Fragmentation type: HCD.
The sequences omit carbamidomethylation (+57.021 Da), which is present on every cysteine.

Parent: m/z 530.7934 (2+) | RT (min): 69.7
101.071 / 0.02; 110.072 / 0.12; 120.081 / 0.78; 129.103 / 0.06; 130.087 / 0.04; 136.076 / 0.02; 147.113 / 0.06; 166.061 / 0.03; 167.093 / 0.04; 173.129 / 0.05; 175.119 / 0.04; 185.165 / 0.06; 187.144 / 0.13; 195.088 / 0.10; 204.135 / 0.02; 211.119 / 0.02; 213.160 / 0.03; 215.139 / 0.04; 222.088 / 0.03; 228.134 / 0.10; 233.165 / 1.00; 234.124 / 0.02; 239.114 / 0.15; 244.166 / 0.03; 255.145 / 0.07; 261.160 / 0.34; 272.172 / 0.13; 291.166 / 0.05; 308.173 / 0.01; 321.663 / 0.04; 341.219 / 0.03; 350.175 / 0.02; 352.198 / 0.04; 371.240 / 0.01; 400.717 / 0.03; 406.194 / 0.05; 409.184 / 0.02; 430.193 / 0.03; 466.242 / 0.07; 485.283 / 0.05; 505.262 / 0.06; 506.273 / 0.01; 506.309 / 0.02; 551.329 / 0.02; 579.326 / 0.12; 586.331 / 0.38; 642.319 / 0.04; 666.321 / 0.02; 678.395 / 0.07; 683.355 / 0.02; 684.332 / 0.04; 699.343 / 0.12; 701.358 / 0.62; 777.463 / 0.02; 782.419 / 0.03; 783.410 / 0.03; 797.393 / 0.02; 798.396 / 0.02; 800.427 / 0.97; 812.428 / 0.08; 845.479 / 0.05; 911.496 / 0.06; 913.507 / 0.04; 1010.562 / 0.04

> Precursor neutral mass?
1059.572 Da, which is the difference m/z − 1.00728 multiplied by 2.

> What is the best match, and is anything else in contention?
#1 FIVN[Deamidated]TNVPR (99%)

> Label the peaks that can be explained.
y1 175.12
y2 272.17
y3 371.24
y4 485.28
y5 586.33
y6 701.36
y7 800.43
y7++ 400.72
y8 913.51
b2 261.16
y2-NH3 255.15
y6-NH3 684.33
y7-H2O 782.42
a2 233.17
IV-CO internal 185.17
IV internal 213.16
VN[Deamidated]TN internal 430.19
Imm-F 120.08